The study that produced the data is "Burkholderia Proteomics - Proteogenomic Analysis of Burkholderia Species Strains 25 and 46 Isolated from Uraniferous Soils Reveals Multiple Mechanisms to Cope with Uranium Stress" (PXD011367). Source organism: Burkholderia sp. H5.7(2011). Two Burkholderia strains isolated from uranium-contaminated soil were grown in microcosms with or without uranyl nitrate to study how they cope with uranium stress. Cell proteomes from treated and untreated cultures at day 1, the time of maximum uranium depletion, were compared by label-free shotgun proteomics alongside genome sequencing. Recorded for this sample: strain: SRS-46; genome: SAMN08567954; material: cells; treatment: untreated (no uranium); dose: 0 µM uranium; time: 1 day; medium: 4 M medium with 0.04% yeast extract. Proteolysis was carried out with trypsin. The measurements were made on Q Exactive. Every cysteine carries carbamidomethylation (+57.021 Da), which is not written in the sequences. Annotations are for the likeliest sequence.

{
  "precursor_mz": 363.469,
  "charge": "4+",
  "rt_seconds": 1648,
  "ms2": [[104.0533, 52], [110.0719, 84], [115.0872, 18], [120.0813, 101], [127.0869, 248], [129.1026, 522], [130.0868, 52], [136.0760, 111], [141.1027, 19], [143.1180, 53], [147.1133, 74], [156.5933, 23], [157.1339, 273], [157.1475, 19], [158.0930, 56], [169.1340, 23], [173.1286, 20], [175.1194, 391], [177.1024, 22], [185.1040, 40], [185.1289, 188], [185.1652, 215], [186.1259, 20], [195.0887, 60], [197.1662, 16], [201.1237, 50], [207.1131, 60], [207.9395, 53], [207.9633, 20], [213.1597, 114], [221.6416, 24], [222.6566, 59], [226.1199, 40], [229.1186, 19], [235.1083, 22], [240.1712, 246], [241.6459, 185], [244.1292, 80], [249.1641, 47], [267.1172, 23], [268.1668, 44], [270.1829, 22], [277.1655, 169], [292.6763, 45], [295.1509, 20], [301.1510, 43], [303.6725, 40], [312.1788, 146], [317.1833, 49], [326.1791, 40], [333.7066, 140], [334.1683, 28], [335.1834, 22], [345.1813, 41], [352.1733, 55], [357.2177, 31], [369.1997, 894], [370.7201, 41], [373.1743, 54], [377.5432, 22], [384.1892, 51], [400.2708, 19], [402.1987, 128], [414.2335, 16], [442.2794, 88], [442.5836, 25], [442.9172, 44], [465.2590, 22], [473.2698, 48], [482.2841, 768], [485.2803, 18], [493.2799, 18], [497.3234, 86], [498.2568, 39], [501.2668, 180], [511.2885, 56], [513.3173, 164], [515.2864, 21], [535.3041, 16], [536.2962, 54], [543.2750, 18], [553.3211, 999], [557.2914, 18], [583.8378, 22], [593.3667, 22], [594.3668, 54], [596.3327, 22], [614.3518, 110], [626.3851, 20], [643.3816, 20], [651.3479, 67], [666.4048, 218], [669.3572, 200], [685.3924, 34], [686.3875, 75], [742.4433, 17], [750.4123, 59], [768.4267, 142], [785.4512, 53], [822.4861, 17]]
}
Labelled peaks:
- 175.12: y1 +R
- 312.18: y2 +H
- 156.59: y2++
- 369.20: y3 +G
- 185.10: y3++
- 482.28: y4 +L
- 241.65: y4++
- 553.32: y5 +A
- 277.17: y5++
- 666.40: y6 +I
- 333.71: y6++
- 686.39: b6
- 785.45: b7 +V
- 158.09: y1-NH3
- 295.15: y2-NH3
- 352.17: y3-NH3
- 465.26: y4-NH3
- 536.30: y5-NH3
- 596.33: y11-H2O++
- 511.29: b4-NH3
- 669.36: b6-NH3
- 335.18: b6-NH3++
- 768.43: b7-NH3
- 157.13: internal IA-CO
- 185.13: internal IA
- 185.17: internal VI-CO
- 195.09: internal GH
- 213.16: internal VI
- 270.18: internal GVI
- 373.17: internal DTGV
- 501.27: internal IK(carb)DT
- 110.07: immonium H
Top hit: KIK(carb)DTGVIALGHR (prob. 35%); else (carb)-KIKDTGVIALGHR (prob. 35%); else K(carb)IKDTGVIALGHR (prob. 10%)
Too few site-determining ions to place the modification firmly.